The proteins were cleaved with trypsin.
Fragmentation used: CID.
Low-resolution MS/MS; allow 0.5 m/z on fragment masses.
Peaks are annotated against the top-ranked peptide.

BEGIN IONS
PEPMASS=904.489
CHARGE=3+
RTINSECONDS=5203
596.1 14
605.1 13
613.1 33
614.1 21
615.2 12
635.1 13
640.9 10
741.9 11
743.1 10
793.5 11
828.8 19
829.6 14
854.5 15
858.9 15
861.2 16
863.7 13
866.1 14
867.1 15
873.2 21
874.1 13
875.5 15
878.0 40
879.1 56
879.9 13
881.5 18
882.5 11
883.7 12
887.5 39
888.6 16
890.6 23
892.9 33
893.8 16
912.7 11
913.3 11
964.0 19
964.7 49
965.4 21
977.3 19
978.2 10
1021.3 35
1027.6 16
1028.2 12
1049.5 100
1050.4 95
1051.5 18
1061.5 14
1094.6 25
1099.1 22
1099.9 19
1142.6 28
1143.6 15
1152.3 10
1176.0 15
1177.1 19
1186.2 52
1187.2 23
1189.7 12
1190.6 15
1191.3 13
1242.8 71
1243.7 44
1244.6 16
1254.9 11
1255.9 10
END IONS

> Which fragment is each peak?
b6-H2O 596.1
y6 605.1
b9 913.3
y17^2 964.7
y18^2 1021.3
y19^2 1049.5
y20^2 1099.1
y21^2 1142.6
y22^2 1186.2
y23^2 1242.8

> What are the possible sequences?
NILSSVGIEPDEDRLELLLSQVSGK
How sure: 99%

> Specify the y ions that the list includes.
y6, y17, y18, y19, y20, y21, y22 and y23.

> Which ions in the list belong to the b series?
b9.